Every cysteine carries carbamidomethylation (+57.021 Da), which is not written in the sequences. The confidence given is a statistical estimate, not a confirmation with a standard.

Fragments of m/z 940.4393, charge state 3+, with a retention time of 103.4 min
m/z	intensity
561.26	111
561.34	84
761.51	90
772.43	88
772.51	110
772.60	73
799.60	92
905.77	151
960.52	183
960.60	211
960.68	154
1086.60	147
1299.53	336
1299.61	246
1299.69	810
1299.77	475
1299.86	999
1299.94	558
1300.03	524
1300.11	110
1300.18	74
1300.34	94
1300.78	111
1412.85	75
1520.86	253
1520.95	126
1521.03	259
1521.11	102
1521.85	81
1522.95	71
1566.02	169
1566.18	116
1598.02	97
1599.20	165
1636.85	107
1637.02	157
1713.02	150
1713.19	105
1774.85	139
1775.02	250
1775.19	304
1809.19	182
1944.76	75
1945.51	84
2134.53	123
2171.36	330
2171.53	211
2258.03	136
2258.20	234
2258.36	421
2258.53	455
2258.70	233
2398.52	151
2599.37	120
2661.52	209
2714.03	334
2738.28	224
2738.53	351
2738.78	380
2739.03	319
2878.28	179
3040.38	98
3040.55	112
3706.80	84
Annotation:
772.51: y8
960.60: b9
1299.86: y12
1412.85: y13
1521.03: b14
1713.02: y16
2171.36: y20
2258.53: y21
Putative peptide: EFADVSPTIFEGNIPDEWDGLDAGPK - very likely, 90%
Mods: none
Elemental formula: C127H183N29O44
Theoretical neutral mass: 2818.2974 Da
Precursor error: -0.5 ppm
Bond coverage: 7 of 25
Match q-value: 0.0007
Neutral mass: 2818.296 Da
Residues the ladder does not order: E1-V5, P7-I9, E11-N13, P15-W18, D19-K26

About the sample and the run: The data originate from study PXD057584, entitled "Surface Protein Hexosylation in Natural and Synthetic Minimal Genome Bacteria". Species listed for the study: Mycoplasmoides genitalium G37 and Mycoplasma mycoides subsp. capri str. GM12. Conditions of this sample: strain: JCVI-Syn3A; material: membrane-enriched cell fraction; genotype: synthetic minimal genome; medium: SP4 medium with 3 mg/mL maltose; time: stationary phase; extract: trypsin/Lys-C digest, C18 cleanup. The digesting enzyme was trypsin. MS instrument: LTQ Orbitrap Velos Pro. MS2 resolution: low (0.5 m/z tolerance).